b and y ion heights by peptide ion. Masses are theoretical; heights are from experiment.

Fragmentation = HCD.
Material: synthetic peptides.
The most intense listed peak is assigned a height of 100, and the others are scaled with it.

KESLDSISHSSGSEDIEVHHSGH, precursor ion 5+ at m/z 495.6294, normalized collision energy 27
156.077 30 y1
213.098 5 y2
219.098 2 y4^2+
258.145 10 b2
287.148 6 b5^2+
287.628 13 y5^2+
300.130 10 y3
305.819 11 y8^3+
337.162 22 y6^2+
344.162 7 y9^3+
345.177 13 b3
387.176 3 y10^3+
401.683 62 y7^2+
416.186 2 y11^3+
437.189 19 y4
458.225 53 y8^2+
499.251 3 b9^2+
515.739 100 y9^2+
538.901 6 y15^3+
542.767 4 b10^2+
567.912 38 y16^3+
573.288 27 b5
574.248 16 y5
580.260 16 y10^2+
586.283 5 b11^2+
605.607 18 y17^3+
614.794 33 b12^2+
623.776 4 y11^2+
634.617 26 y18^3+
652.287 3 y12^2+
658.310 35 b13^2+
660.320 17 b6
672.960 11 y19^3+
673.316 21 y6
695.803 4 y13^2+
722.831 12 b14^2+
739.319 11 y14^2+
773.404 2 b7
780.345 27 b15^2+
802.359 8 y7
860.436 2 b8

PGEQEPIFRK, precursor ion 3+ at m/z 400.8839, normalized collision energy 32
147.113 9 y1
155.081 20 b2
225.645 3 y3^2+
282.187 2 y4^2+
284.124 38 b3
303.214 9 y2
330.713 30 y5^2+
412.183 65 b4
450.282 100 y3
459.264 2 y7^2+
541.225 51 b5
552.296 7 y9^2+
563.366 53 y4
638.278 5 b6
660.419 88 y5
789.462 7 y6
917.520 3 y7

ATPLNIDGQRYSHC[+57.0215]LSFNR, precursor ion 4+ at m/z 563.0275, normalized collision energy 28
173.092 23 b2
175.119 2 y1
289.162 1 y2
398.692 5 y6^2+
436.230 5 y3
467.222 2 y7^2+
508.909 16 y12^3+
510.738 1 y8^2+
523.262 27 y4
547.251 4 y13^3+
584.946 6 y14^3+
592.269 2 y9^2+
622.960 47 y15^3+
636.346 12 y5
660.655 32 y16^3+
670.320 1 y10^2+
692.330 1 b18^3+
693.006 100 y17^3+
762.860 14 y12^2+
796.377 8 y6
820.373 25 y13^2+
876.915 11 y14^2+
933.937 25 y15^2+
990.479 7 y16^2+

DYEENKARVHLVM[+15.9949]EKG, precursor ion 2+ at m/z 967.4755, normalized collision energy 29
204.134 22 y2
279.098 14 b2
333.177 16 y3
408.140 9 b3
480.212 64 y4
579.281 35 y5
621.797 11 b10^2+
678.339 22 b11^2+
692.365 21 y6
699.388 25 y12^2+
727.873 44 b12^2+
763.909 17 y13^2+
801.391 56 b13^2+
828.430 14 y14^2+
829.424 22 y7
865.912 57 b14^2+
909.962 66 y15^2+
929.959 100 b15^2+
1084.593 11 y9
1105.527 18 b9
1155.630 12 y10
1242.586 29 b10
1355.670 26 b11
1454.739 35 b12